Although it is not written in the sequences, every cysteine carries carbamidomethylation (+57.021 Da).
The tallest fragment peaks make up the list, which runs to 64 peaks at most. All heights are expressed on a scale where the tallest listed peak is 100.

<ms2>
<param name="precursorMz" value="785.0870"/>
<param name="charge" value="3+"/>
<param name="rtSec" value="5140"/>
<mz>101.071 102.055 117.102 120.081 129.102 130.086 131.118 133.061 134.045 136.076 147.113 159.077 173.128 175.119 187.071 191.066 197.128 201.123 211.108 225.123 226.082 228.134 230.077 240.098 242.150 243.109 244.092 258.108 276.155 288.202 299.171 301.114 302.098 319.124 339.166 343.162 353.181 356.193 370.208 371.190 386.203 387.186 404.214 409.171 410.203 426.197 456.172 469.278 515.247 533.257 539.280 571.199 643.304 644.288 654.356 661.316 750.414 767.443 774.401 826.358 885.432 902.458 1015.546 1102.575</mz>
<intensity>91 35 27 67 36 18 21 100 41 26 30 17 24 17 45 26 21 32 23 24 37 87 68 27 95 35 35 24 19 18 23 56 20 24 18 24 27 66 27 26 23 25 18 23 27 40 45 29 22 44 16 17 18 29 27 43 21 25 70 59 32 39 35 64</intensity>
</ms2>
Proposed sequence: VQQLQGLLQNQSLQLQEQEK with an M+1 precursor, likely; or VQQLQGLLQ[+0.9840]NQSLQLQEQEK, unlikely; or VQQLQGLLQN[+0.9840]QSLQLQEQEK, unlikely
Taxon: Homo sapiens
Precursor neutral mass: 2352.239 Da (M+1 peak)
Assigned peaks (first sequence): {"101.071": "imm(Q)", "102.055": "imm(E)", "129.102": "y1-H2O", "130.086": "y1-NH3", "147.113": "y1", "211.108": "b2-NH3", "228.134": "b2", "276.155": "y2", "299.171": "int. LQG", "339.166": "b3-NH3", "353.181": "int. LQE-H2O", "356.193": "b3", "370.208": "int. QQL", "371.190": "int. LQE", "386.203": "y3-H2O", "387.186": "y3-NH3", "404.214": "y3", "469.278": "b4", "515.247": "y4-H2O", "533.257": "y4", "643.304": "y5-H2O", "644.288": "y5-NH3", "654.356": "b6", "661.316": "y5", "750.414": "b7-NH3", "767.443": "b7", "774.401": "y6", "885.432": "y7-NH3", "902.458": "y7", "1015.546": "y8", "1102.575": "y9"}

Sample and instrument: The sample analysed here came from Homo sapiens. Recorded for this sample: material: T lymphocyte nuclei; extract: TiO2 phosphopeptide enrichment; silac mix: resting vs IL-2 stimulated 5 min. Proteolytic enzyme: trypsin. Precursors were fragmented using HCD.